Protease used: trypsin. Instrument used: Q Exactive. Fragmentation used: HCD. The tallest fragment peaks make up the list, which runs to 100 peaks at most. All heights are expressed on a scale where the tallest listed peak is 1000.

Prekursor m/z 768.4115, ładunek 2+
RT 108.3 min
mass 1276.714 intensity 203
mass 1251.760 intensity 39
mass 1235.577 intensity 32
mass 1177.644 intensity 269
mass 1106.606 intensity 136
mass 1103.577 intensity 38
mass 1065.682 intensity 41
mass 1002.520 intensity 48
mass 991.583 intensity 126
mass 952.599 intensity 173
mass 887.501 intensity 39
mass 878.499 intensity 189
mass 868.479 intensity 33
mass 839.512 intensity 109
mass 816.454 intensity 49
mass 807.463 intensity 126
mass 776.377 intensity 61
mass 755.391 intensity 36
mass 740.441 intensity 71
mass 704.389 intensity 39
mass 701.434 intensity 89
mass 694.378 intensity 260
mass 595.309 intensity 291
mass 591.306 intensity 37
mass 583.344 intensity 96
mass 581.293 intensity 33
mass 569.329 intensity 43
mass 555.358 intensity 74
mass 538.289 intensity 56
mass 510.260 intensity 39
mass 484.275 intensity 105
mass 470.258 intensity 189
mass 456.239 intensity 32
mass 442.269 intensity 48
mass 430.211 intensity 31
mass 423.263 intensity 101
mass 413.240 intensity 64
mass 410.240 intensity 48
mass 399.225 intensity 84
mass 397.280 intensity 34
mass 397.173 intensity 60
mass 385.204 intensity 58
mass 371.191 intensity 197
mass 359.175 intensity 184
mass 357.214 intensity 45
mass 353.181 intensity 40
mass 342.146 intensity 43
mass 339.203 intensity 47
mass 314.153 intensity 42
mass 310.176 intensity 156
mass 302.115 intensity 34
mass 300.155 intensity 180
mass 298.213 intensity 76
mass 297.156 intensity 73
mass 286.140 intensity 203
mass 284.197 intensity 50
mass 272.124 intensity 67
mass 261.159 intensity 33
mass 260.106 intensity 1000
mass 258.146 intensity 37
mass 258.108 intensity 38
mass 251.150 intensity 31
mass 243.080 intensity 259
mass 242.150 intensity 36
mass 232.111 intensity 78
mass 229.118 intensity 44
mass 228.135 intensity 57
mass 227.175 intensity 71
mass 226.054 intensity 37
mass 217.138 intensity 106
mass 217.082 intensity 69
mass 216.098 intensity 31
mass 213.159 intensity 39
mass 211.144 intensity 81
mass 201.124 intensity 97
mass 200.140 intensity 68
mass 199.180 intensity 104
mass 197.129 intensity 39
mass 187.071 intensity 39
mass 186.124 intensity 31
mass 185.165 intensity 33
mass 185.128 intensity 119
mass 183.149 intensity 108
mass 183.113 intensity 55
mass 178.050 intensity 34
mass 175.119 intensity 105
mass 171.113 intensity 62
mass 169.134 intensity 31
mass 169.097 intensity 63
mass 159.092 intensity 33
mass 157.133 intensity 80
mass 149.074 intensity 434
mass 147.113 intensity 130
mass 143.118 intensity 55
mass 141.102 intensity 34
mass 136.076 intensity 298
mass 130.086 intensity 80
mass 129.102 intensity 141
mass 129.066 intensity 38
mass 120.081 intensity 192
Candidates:
* MQVADLAIVGDLYK (high)
Mods: none
Chemical formula: C69H114N16O21S
Share of listed intensity explained: 60%
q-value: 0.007
Neutral mass: 1534.808 Da
Order not shown by the fragments: M1-Q2
Peak assignments:
| m/z | ion |
|---|---|
| 129.102 | y1-H2O+ |
| 130.086 | y1-NH3+ |
| 136.076 | Imm-Y |
| 143.118 | VA-CO internal |
| 147.113 | y1+ |
| 157.133 | LA-CO internal |
| 171.113 | VA internal |
| 185.128 | LA internal |
| 185.165 | IV-CO internal |
| 187.071 | AD internal |
| 200.140 | QV-CO internal |
| 201.124 | DL-CO internal |
| 213.159 | IV internal |
| 228.135 | QV internal |
| 229.118 | DL internal |
| 232.111 | a2+ |
| 243.080 | b2-NH3+ |
| 260.106 | b2+ |
| 272.124 | VGD internal |
| 284.197 | AIV internal |
| 286.140 | VAD internal |
| 298.213 | LAI internal |
| 300.155 | ADL internal |
| 310.176 | y2+ |
| 342.146 | b3-NH3+ |
| 359.175 | b3+ |
| 371.191 | ADLA internal |
| 397.280 | LAIV internal |
| 399.225 | VADL internal |
| 413.240 | DLAI internal |
| 423.263 | y3+ |
| 430.211 | b4+ |
| 538.289 | y4+ |
| 595.309 | y5+ |
| 694.378 | y6+ |
| 807.463 | y7+ |
| 878.499 | y8+ |
| 991.583 | y9+ |
| 1106.606 | y10+ |
| 1177.644 | y11+ |
| 1276.714 | y12+ |